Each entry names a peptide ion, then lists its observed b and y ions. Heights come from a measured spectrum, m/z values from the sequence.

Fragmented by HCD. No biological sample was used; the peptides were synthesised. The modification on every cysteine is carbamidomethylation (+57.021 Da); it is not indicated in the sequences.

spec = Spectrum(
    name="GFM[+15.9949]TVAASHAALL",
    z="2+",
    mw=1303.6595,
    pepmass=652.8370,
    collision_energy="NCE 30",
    ions=[(753.425, 100, "y8"), (245.186, 59, "y2"), (953.541, 57, "y10"), (1060.488, 56, "b11"), (352.133, 54, "b3"), (205.097, 37, "b2"), (852.494, 29, "y9"), (682.388, 27, "y7"), (453.180, 26, "b4"), (611.351, 26, "y6"), (132.102, 23, "y1"), (495.229, 13, "b10^2"), (989.451, 12, "b10"), (1173.572, 12, "b12"), (459.711, 11, "b9^2"), (1100.577, 11, "y11"), (477.274, 6, "y10^2"), (918.414, 5, "b9"), (530.748, 4, "b11^2"), (387.260, 3, "y4"), (550.792, 3, "y11^2"), (316.223, 2, "y3")]
)

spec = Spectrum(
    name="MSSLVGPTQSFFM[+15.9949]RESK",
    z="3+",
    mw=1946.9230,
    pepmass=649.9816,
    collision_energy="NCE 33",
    ions=[(715.840, 100, "y12^2"), (765.375, 48, "y13^2"), (687.330, 33, "y11^2"), (1047.493, 20, "y8"), (219.080, 18, "b2"), (865.433, 17, "y15^2"), (234.145, 16, "y2"), (306.112, 14, "b3"), (908.949, 13, "y16^2"), (813.392, 10, "y6"), (519.289, 9, "y4"), (960.461, 9, "y7"), (147.113, 8, "y1"), (1430.673, 8, "y12"), (419.196, 7, "b4"), (666.324, 7, "y5"), (821.917, 7, "y14^2"), (588.279, 6, "y9^2"), (1175.551, 6, "y9"), (638.803, 5, "y10^2"), (1373.652, 5, "y11"), (1276.599, 4, "y10"), (363.187, 1, "y3"), (518.264, 1, "b5"), (524.250, 1, "y8^2")]
)

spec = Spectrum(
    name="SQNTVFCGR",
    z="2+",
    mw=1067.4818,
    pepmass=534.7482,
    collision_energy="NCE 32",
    ions=[(853.398, 100, "y7"), (539.240, 80, "y4"), (216.098, 73, "b2"), (638.308, 41, "y5"), (739.356, 36, "y6"), (392.171, 17, "y3"), (232.140, 8, "y2"), (330.141, 7, "b3"), (431.188, 6, "b4"), (175.119, 4, "y1"), (530.257, 2, "b5")]
)

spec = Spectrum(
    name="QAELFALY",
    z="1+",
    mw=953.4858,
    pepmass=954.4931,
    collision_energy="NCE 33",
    ions=[(329.146, 100, "b3"), (200.103, 46, "b2"), (442.230, 39, "b4"), (660.335, 30, "b6"), (513.271, 18, "y4"), (589.298, 18, "b5"), (295.165, 9, "y2"), (773.419, 8, "b7"), (755.397, 6, "y6"), (626.355, 5, "y5")]
)

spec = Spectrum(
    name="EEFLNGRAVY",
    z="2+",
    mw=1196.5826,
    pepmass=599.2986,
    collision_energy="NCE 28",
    ions=[(679.352, 100, "y6"), (792.436, 45, "y7"), (259.092, 44, "b2"), (565.309, 42, "y5"), (939.505, 42, "y8"), (182.081, 35, "y1"), (406.161, 19, "b3"), (917.448, 10, "b8"), (1016.516, 10, "b9"), (281.150, 6, "y2"), (459.227, 6, "b8^2"), (690.309, 5, "b6"), (396.722, 3, "y7^2"), (508.288, 3, "y4"), (508.762, 2, "b9^2"), (519.245, 2, "b4"), (846.410, 2, "b7"), (1068.547, 2, "y9")]
)

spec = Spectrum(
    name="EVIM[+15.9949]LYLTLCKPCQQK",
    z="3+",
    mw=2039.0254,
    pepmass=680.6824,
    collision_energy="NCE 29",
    ions=[(776.405, 100, "y12^2"), (719.863, 95, "y11^2"), (660.313, 74, "y5"), (849.922, 62, "y13^2"), (638.331, 53, "y10^2"), (229.118, 44, "b2"), (581.789, 39, "y9^2"), (906.464, 34, "y14^2"), (948.439, 29, "y7"), (1162.571, 26, "y9"), (788.408, 20, "y6"), (1061.523, 19, "y8"), (474.723, 12, "y7^2"), (1275.655, 12, "y10"), (147.113, 11, "y1"), (531.265, 10, "y8^2"), (342.202, 8, "b3"), (489.238, 6, "b4"), (275.171, 5, "y2"), (1438.718, 5, "y11"), (394.708, 4, "y6^2"), (563.261, 4, "y4"), (330.660, 3, "y5^2"), (602.322, 3, "b5"), (403.230, 2, "y3"), (765.385, 2, "b6"), (955.999, 2, "y15^2"), (1551.802, 2, "y12"), (138.089, 1, "y2^2")]
)

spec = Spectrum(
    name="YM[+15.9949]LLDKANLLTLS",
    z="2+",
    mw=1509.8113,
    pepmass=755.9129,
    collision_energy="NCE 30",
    ions=[(311.106, 100, "b2"), (424.190, 56, "b3"), (219.134, 42, "y2"), (539.784, 38, "b9^2"), (1078.560, 36, "b9"), (646.850, 23, "b11^2"), (537.274, 18, "b4"), (483.242, 17, "b8^2"), (652.301, 17, "b5"), (1191.644, 16, "b10"), (1292.692, 13, "b11"), (320.182, 12, "y3"), (596.326, 12, "b10^2"), (1200.720, 11, "y11"), (974.552, 8, "y9"), (780.396, 5, "b6"), (1087.636, 5, "y10"), (433.266, 4, "y4"), (859.525, 2, "y8")]
)

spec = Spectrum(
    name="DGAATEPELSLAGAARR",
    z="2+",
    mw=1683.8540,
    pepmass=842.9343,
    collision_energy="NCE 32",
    ions=[(785.421, 100, "y16^2"), (570.828, 66, "y11^2"), (244.093, 21, "b3"), (175.119, 18, "y1"), (1140.648, 12, "y11"), (457.780, 10, "y9^2"), (315.130, 9, "b4"), (685.873, 7, "y13^2"), (721.392, 6, "y14^2"), (173.056, 5, "b2"), (416.178, 5, "b5"), (635.349, 5, "y12^2"), (801.469, 5, "y8"), (545.220, 4, "b6"), (914.553, 4, "y9"), (530.316, 3, "y5"), (601.353, 3, "y6"), (756.910, 3, "y15^2"), (402.257, 2, "y3"), (714.437, 2, "y7"), (331.220, 1, "y2"), (401.238, 1, "y8^2"), (1269.691, 1, "y12")]
)

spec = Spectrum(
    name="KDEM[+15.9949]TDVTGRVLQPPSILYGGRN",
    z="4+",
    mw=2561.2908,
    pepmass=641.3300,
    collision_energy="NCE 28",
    ions=[(745.369, 100, "b13^2"), (566.268, 80, "y5"), (403.205, 54, "y4"), (942.480, 39, "b17^2"), (679.352, 36, "y6"), (885.938, 30, "b16^2"), (537.291, 29, "y10^2"), (999.022, 16, "b18^2"), (681.340, 12, "b12^2"), (283.638, 7, "y5^2"), (976.521, 7, "y9"), (133.061, 6, "y1"), (340.180, 6, "y6^2"), (346.183, 6, "y3"), (879.468, 6, "y8"), (792.436, 5, "y7"), (793.896, 5, "b14^2"), (497.249, 4, "b13^3"), (289.162, 2, "y2"), (529.600, 2, "b14^3"), (835.350, 2, "b7"), (864.481, 2, "y16^2"), (1489.732, 2, "b13"), (368.645, 1, "b6^2"), (468.703, 1, "b8^2"), (488.764, 1, "y9^2"), (624.798, 1, "b11^2")]
)

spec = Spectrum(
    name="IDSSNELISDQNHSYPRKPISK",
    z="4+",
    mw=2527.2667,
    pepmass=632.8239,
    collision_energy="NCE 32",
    ions=[(828.926, 100, "y14^2"), (885.468, 77, "y15^2"), (229.118, 33, "b2"), (942.010, 33, "y16^2"), (727.897, 16, "y12^2"), (825.531, 15, "y7"), (785.410, 12, "y13^2"), (1006.532, 12, "y17^2"), (646.268, 10, "b6"), (1075.626, 10, "y9"), (552.953, 8, "y14^3"), (444.282, 7, "y4"), (590.648, 7, "y15^3"), (663.867, 7, "y11^2"), (234.145, 6, "y2"), (1063.553, 6, "y18^2"), (606.846, 5, "y10^2"), (988.594, 5, "y8"), (147.113, 4, "y1"), (316.150, 4, "b3"), (767.393, 4, "y20^3"), (517.225, 3, "b5"), (523.943, 3, "y13^3"), (628.343, 3, "y16^3"), (442.914, 2, "y11^3")]
)

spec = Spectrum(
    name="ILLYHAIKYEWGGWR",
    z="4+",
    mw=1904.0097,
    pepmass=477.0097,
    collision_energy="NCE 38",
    ions=[(475.241, 100, "y4"), (661.320, 89, "y5"), (953.426, 55, "y7"), (790.363, 43, "y6"), (175.119, 32, "y1"), (1081.521, 32, "y8"), (227.175, 27, "b2"), (1194.605, 23, "y9"), (1265.643, 18, "y10"), (418.220, 17, "y3"), (468.239, 16, "y11^3"), (541.264, 11, "y8^2"), (701.854, 11, "y11^2"), (361.198, 9, "y2"), (633.325, 8, "y10^2"), (711.419, 8, "b6")]
)

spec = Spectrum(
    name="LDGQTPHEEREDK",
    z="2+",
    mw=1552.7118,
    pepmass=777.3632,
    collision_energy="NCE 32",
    ions=[(1039.480, 100, "y8"), (663.308, 66, "y11^2"), (520.244, 21, "y8^2"), (704.310, 18, "b12^2"), (1140.528, 18, "y9"), (720.821, 14, "y12^2"), (805.369, 14, "y6"), (676.326, 12, "y5"), (229.118, 6, "b2"), (570.768, 6, "y9^2"), (942.428, 6, "y7"), (414.198, 5, "b4"), (471.717, 5, "y7^2"), (878.400, 4, "b8")]
)

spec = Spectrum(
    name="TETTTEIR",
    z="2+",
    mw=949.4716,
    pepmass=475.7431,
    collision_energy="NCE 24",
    ions=[(720.389, 100, "y6"), (231.098, 49, "b2"), (619.341, 24, "y5"), (518.293, 17, "y4"), (332.145, 7, "b3"), (417.246, 5, "y3"), (288.203, 3, "y2"), (849.431, 3, "y7"), (175.119, 2, "y1"), (360.698, 2, "y6^2")]
)

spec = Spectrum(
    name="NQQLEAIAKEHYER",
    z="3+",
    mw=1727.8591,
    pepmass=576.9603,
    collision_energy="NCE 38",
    ions=[(932.458, 100, "y7"), (604.284, 82, "y4"), (733.326, 78, "y5"), (861.421, 55, "y6"), (467.225, 52, "y3"), (558.793, 52, "y9^2"), (243.109, 45, "b2"), (175.119, 44, "y1"), (466.733, 42, "y7^2"), (623.315, 39, "y10^2"), (679.857, 32, "y11^2"), (1045.542, 26, "y8"), (523.275, 25, "y8^2"), (1116.580, 24, "y9"), (431.214, 16, "y6^2"), (1245.622, 16, "y10"), (371.167, 14, "b3"), (302.646, 13, "y4^2"), (304.162, 12, "y2"), (743.886, 9, "y12^2"), (1358.706, 3, "y11")]
)